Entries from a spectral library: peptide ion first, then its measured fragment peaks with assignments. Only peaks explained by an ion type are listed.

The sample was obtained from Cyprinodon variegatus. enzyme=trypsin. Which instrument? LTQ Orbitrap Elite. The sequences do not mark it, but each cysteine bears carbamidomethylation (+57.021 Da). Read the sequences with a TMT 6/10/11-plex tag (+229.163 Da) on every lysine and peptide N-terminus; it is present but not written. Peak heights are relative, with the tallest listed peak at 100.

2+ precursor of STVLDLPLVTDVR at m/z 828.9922
  [274.187,100] [y2+]
  [745.429,77] [b5+]
  [230.170,34] [whole tag]
  [912.555,32] [y8+]
  [858.517,31] [b6+]
  [175.119,31] [y1+]
  [418.249,16] [b2+]
  [211.144,15] [int LP]
  [799.467,15] [y7+]
  [489.322,13] [a3+]
  [517.319,11] [b3+]
  [317.201,9] [b1+]
  [390.254,9] [a2+]
  [183.149,9] [int LP-CO]
  [257.160,8] [y2-NH3+]
Match confidence: 0.99

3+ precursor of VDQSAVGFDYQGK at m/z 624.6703
  [230.170,100] [whole tag]
  [659.356,54] [b4+]
  [730.393,54] [b5+]
  [433.297,48] [y2+]
  [136.076,47] [Imm-Y]
  [120.081,43] [Imm-F]
  [376.275,30] [y1+]
  [702.400,28] [a5+]
  [444.265,24] [b2+]
  [572.324,23] [b3+]
  [829.456,21] [b6+]
  [561.354,18] [y3+]
  [886.478,18] [b7+]
  [1148.571,17] [b9+]
  [329.238,15] [b1+]
  [641.341,13] [b4-H2O+]
Match confidence: 0.99

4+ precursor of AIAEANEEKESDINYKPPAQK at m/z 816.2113
  [769.477,100] [y5+]
  [230.170,87] [whole tag]
  [1745.896,38] [b12+]
  [2493.341,37] [b16+]
  [672.424,30] [y4+]
  [301.208,17] [b1+]
  [614.368,15] [b4+]
  [414.291,11] [b2+]
  [376.276,11] [y1+]
  [485.327,9] [b3+]
  [1973.009,8] [b14+]
  [2136.078,8] [b15+]
  [273.213,8] [a1+]
  [987.019,7] [b14++]
  [504.334,7] [y2+]
  [575.372,7] [y3+]
  [685.408,7] [b5+]
  [1057.529,5] [b8+]
  [1289.799,4] [y7+]
  [928.485,4] [b7+]
Match confidence: 0.99